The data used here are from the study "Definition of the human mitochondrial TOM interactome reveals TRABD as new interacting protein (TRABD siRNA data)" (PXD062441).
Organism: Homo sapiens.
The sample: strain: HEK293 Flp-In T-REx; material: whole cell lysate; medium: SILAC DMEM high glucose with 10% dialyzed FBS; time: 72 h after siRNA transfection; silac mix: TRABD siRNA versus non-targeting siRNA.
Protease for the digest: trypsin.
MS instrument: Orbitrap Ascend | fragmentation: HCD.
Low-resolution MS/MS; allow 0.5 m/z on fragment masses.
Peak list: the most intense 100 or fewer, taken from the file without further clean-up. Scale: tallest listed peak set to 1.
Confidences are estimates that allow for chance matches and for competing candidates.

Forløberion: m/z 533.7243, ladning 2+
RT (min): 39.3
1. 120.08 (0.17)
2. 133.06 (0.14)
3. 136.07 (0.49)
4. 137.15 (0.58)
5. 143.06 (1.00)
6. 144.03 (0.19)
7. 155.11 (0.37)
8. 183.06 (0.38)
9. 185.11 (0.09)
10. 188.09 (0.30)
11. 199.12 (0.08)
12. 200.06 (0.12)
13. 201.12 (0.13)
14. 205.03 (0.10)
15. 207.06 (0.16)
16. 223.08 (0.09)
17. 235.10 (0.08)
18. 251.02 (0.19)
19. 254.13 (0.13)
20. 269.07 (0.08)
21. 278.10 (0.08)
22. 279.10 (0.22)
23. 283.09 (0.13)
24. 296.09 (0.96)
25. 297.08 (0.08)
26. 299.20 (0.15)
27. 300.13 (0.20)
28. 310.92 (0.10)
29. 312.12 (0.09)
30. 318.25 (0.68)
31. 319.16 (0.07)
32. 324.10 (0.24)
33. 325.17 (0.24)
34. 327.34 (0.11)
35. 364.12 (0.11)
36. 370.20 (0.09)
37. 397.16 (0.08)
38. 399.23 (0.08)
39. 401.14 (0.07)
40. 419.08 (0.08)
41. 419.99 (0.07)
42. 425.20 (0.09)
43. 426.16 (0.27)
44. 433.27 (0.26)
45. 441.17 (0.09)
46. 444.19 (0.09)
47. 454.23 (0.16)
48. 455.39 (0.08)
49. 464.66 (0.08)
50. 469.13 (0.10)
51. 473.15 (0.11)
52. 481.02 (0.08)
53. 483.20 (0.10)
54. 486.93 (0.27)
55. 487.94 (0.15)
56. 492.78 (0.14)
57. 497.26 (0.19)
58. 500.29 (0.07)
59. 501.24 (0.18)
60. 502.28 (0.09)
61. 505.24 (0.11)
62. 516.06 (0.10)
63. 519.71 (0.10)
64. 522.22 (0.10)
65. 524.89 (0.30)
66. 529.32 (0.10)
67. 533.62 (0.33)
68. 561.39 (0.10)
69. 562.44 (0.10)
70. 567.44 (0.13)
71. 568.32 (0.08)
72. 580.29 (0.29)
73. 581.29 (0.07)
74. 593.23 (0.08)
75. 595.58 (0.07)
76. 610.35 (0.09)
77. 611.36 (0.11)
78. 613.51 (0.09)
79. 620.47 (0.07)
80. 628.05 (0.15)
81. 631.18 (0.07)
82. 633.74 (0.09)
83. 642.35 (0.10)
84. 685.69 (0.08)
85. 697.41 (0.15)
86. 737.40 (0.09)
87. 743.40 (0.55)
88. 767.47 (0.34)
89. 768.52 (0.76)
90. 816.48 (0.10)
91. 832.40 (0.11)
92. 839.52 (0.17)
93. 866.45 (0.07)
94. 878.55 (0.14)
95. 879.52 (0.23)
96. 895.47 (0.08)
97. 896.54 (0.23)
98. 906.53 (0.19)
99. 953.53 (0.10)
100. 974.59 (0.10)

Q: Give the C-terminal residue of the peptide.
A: K, that is, lysine.

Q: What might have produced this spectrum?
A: C[+57.0215]YYFDYK[+8.0142] [secure, 99%]

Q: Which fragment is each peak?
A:
* 120.08 = immonium F
* 133.06 = a1
* 136.07 = immonium Y
* 137.15 = y1-H2O
* 155.11 = y1
* 296.09 = a2
* 318.25 = y2
* 324.10 = b2
* 433.27 = y3
* 469.13 = b3-H2O
* 524.89 = precursor-H2O++
* 580.29 = y4
* 581.29 = y4 isotope
* 743.40 = y5
* 906.53 = y6